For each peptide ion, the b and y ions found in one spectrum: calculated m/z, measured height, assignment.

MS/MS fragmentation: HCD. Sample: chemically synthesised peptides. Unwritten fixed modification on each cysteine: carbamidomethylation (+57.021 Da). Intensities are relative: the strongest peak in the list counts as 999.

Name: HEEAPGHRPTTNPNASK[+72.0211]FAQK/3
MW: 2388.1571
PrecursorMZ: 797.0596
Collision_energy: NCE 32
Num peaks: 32
147.113 224 y1
267.109 999 b2
275.171 303 y2
311.135 30 b6^2+
346.208 258 y3
396.151 298 b3
457.715 184 b8^2+
467.188 578 b4
493.277 115 y4
531.783 207 y9^2+
664.311 137 b12^2+
712.837 93 b13^2+
738.378 83 y13^2+
769.858 262 b14^2+
780.425 154 y6
805.377 440 b15^2+
848.893 66 b16^2+
851.462 26 y7
884.958 90 y15^2+
913.469 106 y16^2+
914.423 20 b8
948.951 254 b17^2+
961.995 859 y17^2+
965.505 113 y8
997.514 413 y18^2+
1022.485 148 b18^2+
1058.004 178 b19^2+
1062.035 614 y19^2+
1122.033 31 b20^2+
1126.556 550 y20^2+
1327.614 58 b12
1475.749 75 y13

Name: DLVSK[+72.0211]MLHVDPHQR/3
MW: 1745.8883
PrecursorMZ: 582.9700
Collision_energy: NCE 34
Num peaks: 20
175.119 248 y1
220.622 17 y3^2+
229.118 396 b2
269.148 76 y4^2+
303.178 38 y2
328.187 60 b3
440.236 29 y3
444.725 136 y7^2+
501.267 48 y8^2+
537.289 999 y4
566.788 61 y9^2+
652.316 150 y5
666.846 90 y10^2+
710.362 351 y11^2+
751.385 163 y6
759.896 202 y12^2+
888.443 211 y7
1001.528 89 y8
1132.568 72 y9
1332.684 15 y10

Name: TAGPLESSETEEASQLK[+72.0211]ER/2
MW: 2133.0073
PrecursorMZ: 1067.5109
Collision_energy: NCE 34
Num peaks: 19
173.092 78 b2
175.119 291 y1
230.114 153 b3
304.162 133 y2
327.166 72 b4
440.250 119 b5
504.278 295 y3
617.362 148 y4
745.420 109 y5
832.452 440 y6
903.489 380 y7
952.958 108 y16^2+
1032.532 396 y8
1161.575 397 y9
1262.622 659 y10
1391.665 354 y11
1478.697 527 y12
1565.729 999 y13
1694.771 352 y14

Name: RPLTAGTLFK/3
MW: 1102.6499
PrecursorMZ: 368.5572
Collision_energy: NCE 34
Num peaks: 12
147.113 607 y1
204.136 129 y3^2+
254.161 889 b2
294.181 715 y2
367.245 999 b3
407.265 285 y3
468.293 254 b4
508.313 49 y4
539.330 71 b5
565.334 299 y5
596.352 81 b6
636.372 139 y6

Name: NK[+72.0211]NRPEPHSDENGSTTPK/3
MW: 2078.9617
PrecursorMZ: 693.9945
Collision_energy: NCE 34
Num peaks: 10
147.113 201 y1
244.166 999 y2
523.262 168 b8^2+
586.763 122 y11^2+
624.292 166 b10^2+
811.406 734 b6
883.409 122 y16^2+
948.427 152 y9
1035.459 242 y10
1045.517 125 b8

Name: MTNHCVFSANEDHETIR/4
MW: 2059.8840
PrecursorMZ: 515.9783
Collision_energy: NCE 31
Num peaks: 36
175.119 478 y1
233.095 198 b2
288.203 25 y2
322.618 118 b5^2+
328.180 223 y5^2+
372.152 88 b6^2+
385.693 125 y6^2+
389.251 269 y3
440.206 35 y11^3+
445.686 29 b7^2+
450.215 73 y7^2+
484.197 49 b4
489.202 42 b8^2+
507.236 439 y8^2+
518.293 291 y4
524.721 11 b9^2+
542.755 471 y9^2+
572.258 350 y14^3+
586.271 999 y10^2+
610.273 95 y15^3+
643.955 239 y16^3+
644.228 246 b5
655.352 338 y5
659.805 349 y11^2+
709.339 207 y12^2+
743.296 271 b6
770.379 242 y6
789.354 212 y13^2+
857.884 48 y14^2+
899.422 125 y7
965.429 62 y16^2+
977.397 7 b8
1013.465 96 y8
1084.502 6 y9
1171.534 53 y10
1318.602 76 y11

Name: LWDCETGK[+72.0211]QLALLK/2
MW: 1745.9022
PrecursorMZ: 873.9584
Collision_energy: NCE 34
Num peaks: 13
147.113 577 y1
260.197 568 y2
300.171 820 b2
373.281 444 y3
415.198 457 b3
444.318 678 y4
557.402 467 y5
685.461 428 y6
885.577 216 y7
942.598 826 y8
1043.646 999 y9
1062.456 54 b8
1172.688 486 y10

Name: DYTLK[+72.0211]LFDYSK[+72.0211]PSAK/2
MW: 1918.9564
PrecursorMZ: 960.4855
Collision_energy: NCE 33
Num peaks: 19
147.113 73 y1
218.150 76 y2
279.098 301 b2
305.182 62 y3
380.145 259 b3
402.235 999 y4
493.229 52 b4
602.351 139 y5
689.383 155 y6
693.345 90 b5
806.429 16 b6
808.398 29 b12^2+
852.446 162 y7
967.473 203 y8
1114.542 421 y9
1227.626 362 y10
1318.620 17 b10
1427.742 161 y11
1540.826 34 y12

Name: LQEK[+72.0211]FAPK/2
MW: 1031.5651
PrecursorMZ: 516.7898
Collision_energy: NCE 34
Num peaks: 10
147.113 559 y1
242.150 393 b2
244.166 875 y2
315.203 388 y3
331.697 47 y5^2+
371.193 129 b3
462.271 257 y4
662.387 264 y5
791.430 999 y6
919.488 302 y7

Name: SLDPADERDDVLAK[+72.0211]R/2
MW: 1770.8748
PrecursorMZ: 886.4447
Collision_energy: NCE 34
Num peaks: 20
175.119 96 y1
201.123 18 b2
316.150 11 b3
375.235 9 y2
446.272 16 y3
522.793 49 y8^2+
559.356 14 y4
587.315 263 y9^2+
644.828 18 y10^2+
658.425 100 y5
728.873 999 y12^2+
773.452 41 y6
786.387 9 y13^2+
888.479 29 y7
999.438 8 b9
1114.465 48 b10
1213.533 8 b11
1326.617 15 b12
1397.654 16 b13
1597.770 15 b14

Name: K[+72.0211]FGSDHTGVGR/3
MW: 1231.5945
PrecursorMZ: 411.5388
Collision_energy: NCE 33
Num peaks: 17
175.119 349 y1
232.140 179 y2
313.672 254 y6^2+
331.209 80 y3
348.192 82 b2
371.186 71 y7^2+
388.230 735 y4
405.213 39 b3
414.702 103 y8^2+
443.212 417 y9^2+
489.278 999 y5
516.747 191 y10^2+
607.272 60 b5
626.337 260 y6
741.364 90 y7
828.396 69 y8
885.417 95 y9

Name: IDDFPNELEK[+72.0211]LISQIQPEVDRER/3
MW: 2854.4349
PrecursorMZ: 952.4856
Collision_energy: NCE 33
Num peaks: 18
175.119 197 y1
229.118 142 b2
344.145 397 b3
450.730 92 y7^2+
460.263 93 y3
678.847 100 y11^2+
735.389 38 y12^2+
791.931 88 y13^2+
891.989 152 y14^2+
900.453 45 y7
956.510 84 y15^2+
1013.052 130 y16^2+
1077.574 116 y17^2+
1134.595 126 y18^2+
1183.122 999 y19^2+
1256.656 119 y20^2+
1314.169 133 y21^2+
1371.683 134 y22^2+